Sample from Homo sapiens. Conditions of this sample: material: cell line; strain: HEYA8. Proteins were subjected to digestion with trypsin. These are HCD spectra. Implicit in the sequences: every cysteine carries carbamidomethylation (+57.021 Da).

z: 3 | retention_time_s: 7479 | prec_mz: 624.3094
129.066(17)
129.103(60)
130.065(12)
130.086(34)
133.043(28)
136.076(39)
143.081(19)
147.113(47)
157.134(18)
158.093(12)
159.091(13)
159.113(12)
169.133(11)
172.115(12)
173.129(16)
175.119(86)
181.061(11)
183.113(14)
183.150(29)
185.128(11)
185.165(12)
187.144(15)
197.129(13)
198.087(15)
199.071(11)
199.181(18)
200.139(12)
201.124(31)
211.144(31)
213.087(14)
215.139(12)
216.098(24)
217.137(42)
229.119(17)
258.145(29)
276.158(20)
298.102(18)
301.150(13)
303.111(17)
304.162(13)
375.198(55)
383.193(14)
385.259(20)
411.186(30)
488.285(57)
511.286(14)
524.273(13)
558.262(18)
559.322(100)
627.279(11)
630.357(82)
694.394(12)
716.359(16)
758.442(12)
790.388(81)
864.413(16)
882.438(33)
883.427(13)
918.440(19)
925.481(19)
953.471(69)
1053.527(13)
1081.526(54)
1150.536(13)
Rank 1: [Gln->pyro-Glu]-QGELIRDSAQCAAIAER
Est. probability: 99%
PTMs: cyclisation to pyroglutamate on the N-terminus
Chemical formula: C76H127N25O28S
Calculated mass: 1869.9003 Da
Intensity explained: 53%
Bond coverage: 12 of 16
Taxon: Homo sapiens
Residues the ladder does not order: Q1-E3, R6-S8
Peak identities:
175.12,y1
304.16,y2
375.20,y3
488.29,y4
559.32,y5
630.36,y6
790.39,y7
918.44,y8
298.10,b3
411.19,b4
524.27,b5
882.44,b8
953.47,b9
1081.53,b10
158.09,y1-NH3
864.41,b8-H2O
383.19,a4
925.48,a9
1053.53,a10
143.08,AA internal
157.13,AI-CO internal
185.13,AI internal
303.11,CAA internal
133.04,immonium C(cam)